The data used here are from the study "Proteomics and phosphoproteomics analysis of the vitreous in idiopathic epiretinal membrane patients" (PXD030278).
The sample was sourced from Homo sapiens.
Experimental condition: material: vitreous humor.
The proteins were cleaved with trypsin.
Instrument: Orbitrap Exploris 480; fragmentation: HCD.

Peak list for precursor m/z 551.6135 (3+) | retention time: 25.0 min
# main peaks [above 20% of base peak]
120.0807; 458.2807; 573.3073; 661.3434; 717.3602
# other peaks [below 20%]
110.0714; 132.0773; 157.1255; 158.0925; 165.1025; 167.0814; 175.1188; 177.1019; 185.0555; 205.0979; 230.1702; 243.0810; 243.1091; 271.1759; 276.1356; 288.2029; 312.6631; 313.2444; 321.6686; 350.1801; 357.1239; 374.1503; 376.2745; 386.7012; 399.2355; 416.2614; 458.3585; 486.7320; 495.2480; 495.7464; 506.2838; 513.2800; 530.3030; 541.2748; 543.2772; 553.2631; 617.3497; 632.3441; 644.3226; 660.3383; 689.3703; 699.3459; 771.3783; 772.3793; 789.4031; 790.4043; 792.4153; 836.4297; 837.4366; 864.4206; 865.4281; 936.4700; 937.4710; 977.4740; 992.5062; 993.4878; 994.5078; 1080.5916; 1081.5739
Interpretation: [+229.1629]-K[+100.0160]DSGFQMNQLR 90%
Modifications: a TMT 6/10/11-plex tag on the N-terminus and succinylation on K1
Calculated monoisotopic mass: 1651.8191 Da
Cleavages seen: 10 of 10
From protein: Serotransferrin (TF, P02787)
Organism: Homo sapiens
Observed mass: 1651.819 Da
Residues the ladder does not order: none
Ion assignments:
* 120.0807 = imm(F)
* 158.0925 = y1-NH3
* 175.1188 = y1
* 177.1019 = internal GF-CO
* 205.0979 = internal GF
* 230.1702 = cleaved tag
* 243.1091 = internal NQ
* 271.1759 = y2-NH3
* 276.1356 = internal FQ
* 288.2029 = y2
* 321.6686 = b3-H2O++
* 350.1801 = b4-H2O++
* 374.1503 = internal QMN
* 399.2355 = y3-NH3
* 416.2614 = y3
* 458.2807 = b1
* 513.2800 = y4-NH3
* 530.3030 = y4
* 553.2631 = b7-H2O++
* 573.3073 = b2
* 632.3441 = a3
* 644.3226 = y5-NH3
* 660.3383 = b3
* 661.3434 = y5
* 689.3703 = a4
* 699.3459 = b4-H2O
* 717.3602 = b4
* 772.3793 = y6-NH3
* 789.4031 = y6
* 836.4297 = a5
* 864.4206 = b5
* 936.4700 = y7
* 993.4878 = y8